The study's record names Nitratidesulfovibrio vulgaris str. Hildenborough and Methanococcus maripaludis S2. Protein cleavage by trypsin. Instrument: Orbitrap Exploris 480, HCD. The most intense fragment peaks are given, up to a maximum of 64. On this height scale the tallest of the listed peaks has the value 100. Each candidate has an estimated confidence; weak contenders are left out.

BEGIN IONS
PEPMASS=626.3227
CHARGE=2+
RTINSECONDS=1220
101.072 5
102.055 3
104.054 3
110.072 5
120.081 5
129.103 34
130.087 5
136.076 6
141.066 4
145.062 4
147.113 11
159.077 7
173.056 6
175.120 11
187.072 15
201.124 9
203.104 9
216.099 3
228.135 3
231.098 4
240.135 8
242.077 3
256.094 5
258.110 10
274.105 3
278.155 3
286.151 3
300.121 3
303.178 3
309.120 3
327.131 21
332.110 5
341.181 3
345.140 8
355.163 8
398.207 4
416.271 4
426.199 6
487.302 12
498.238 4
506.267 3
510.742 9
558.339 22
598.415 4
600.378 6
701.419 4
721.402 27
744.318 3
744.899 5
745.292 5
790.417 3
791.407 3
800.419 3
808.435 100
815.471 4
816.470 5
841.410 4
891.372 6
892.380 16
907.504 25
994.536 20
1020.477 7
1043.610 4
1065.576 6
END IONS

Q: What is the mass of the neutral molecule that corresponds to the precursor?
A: Take the m/z, subtract 1.00728, multiply what remains by 2, and you get 1250.631 Da.

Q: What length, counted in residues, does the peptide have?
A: Residues: 12.

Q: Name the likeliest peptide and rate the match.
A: ADASVSYAALQR, secure, 99%

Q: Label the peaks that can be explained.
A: 101.072 (imm(Q)) | 136.076 (imm(Y)) | 159.077 (a2) | 175.120 (y1) | 187.072 (b2) | 256.094 (DAS-H2O internal) | 258.110 (b3) | 274.105 (DAS internal) | 286.151 (y2-NH3) | 303.178 (y2) | 327.131 (b4-H2O) | 345.140 (b4) | 426.199 (b5-H2O) | 487.302 (y4) | 558.339 (y5) | 721.402 (y6) | 790.417 (y7-H2O) | 791.407 (y7-NH3) | 808.435 (y7) | 907.504 (y8) | 994.536 (y9) | 1065.576 (y10)

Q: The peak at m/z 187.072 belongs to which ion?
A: The ion at m/z 187.072 is b2, corresponding to the first 2 residues (AD), charge 1+.